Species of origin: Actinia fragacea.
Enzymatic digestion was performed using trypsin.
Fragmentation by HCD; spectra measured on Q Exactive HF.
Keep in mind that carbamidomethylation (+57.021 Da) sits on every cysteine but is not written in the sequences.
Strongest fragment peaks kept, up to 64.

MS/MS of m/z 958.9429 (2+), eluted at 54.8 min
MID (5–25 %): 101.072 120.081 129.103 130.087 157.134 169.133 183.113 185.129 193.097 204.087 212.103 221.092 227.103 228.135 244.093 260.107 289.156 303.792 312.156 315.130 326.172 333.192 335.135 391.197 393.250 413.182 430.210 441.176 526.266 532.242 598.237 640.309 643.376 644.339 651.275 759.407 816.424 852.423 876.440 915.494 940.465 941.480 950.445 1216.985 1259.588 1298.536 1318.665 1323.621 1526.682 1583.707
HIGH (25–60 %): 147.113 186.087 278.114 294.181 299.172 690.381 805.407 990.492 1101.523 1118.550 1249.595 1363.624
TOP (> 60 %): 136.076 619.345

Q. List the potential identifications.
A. IGYGYNMQNADAPEVFK (confidence 0.99)

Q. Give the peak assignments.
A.
imm. Q: 101.072
imm. F: 120.081
y1-H2O: 129.103
y1-NH3: 130.087
imm. Y: 136.076
y1: 147.113
internal-NA: 186.087
internal-GY-CO: 193.097
internal-GY: 221.092
internal-PE: 227.103
internal-MQ: 260.107
internal-YN: 278.114
y2: 294.181
internal-PEV: 326.172
internal-GYN: 335.135
b4: 391.197
y3: 393.250
y8-NH3^2+: 430.210
internal-GYGY: 441.176
y5: 619.345
b6-NH3: 651.275
y6: 690.381
y7: 805.407
y8: 876.440
precursor-NH3^2+: 950.445
y9: 990.492
y10-NH3: 1101.523
y10: 1118.550
y11: 1249.595
b12: 1298.536
y12: 1363.624
y13: 1526.682
y14: 1583.707

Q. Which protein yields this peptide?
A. Uncharacterized protein LOC116305247 (LOC116305247, A0A6P8IUJ8, Actinia tenebrosa), residues 49 to 65.